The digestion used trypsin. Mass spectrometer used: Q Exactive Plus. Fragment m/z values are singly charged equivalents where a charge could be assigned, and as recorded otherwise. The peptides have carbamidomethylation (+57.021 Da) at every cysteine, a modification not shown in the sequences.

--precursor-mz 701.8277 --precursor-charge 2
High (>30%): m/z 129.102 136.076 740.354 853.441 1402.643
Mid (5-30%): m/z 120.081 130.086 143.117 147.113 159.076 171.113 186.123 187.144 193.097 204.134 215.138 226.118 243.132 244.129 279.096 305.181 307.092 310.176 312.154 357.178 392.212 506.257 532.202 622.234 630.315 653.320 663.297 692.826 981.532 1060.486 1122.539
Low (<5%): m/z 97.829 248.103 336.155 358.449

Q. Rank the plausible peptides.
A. [Formyl]-DYDKISFNSTGK
Confidence: fairly high, 90%
Alternatives: -

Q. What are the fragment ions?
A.
120.08 imm. F
129.10 y1-18
130.09 y1-17
136.08 imm. Y
147.11 y1
159.08 internal TG
186.12 y2-18
204.13 y2
244.13 internal DK
279.10 a2
305.18 y3
307.09 b2
392.21 y4
506.26 y5
532.20 b4-18
630.32 y11^2
653.32 y6
663.30 b5
692.83 precursor-18^2
740.35 y7
853.44 y8
981.53 y9
1402.64 precursor

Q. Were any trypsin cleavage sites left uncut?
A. Yes, 1; the enzyme did not cut after K4.

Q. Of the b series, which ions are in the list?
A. b2 and b5.